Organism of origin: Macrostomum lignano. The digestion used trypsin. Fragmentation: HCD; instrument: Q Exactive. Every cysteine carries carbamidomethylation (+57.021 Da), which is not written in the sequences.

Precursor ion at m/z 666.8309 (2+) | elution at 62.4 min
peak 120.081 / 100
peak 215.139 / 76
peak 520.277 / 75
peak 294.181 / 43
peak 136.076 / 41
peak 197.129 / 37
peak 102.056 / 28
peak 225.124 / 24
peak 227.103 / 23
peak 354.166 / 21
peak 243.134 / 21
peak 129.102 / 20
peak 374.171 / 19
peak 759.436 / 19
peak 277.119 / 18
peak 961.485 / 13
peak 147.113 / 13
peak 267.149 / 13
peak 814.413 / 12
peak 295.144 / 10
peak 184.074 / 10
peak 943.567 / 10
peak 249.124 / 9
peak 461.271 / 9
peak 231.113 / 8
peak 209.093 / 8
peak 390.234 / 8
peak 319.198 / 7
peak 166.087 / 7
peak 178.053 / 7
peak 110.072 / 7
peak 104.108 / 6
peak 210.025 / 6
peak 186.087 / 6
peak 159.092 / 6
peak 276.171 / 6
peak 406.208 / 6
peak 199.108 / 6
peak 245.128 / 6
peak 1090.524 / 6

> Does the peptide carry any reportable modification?
None to report.

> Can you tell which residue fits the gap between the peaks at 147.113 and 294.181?
Subtraction gives 147.068, which matches the residue mass of phenylalanine (F) (147.068).

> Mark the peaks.
mz,ion
147.113,y1
294.181,y2
520.277,y4
814.413,y6
961.485,y7
1090.524,y8
243.134,b2
129.102,y1-H2O
276.171,y2-H2O
225.124,b2-H2O
354.166,b3-H2O
102.056,a1
215.139,a2
199.108,PE-CO internal
209.093,PE-H2O internal
227.103,PE internal
245.128,FP internal
249.124,EF-CO internal
267.149,FF-CO internal
277.119,EF internal
295.144,FF internal
374.171,FPE internal
120.081,immonium F

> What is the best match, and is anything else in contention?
{"ELEFFFPEFK": 0.99}

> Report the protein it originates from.
Thioredoxin domain-containing protein (BOX15_Mlig025025g1, A0A267G270), residues 289 to 298 (not unique: other genes encoding it, 1).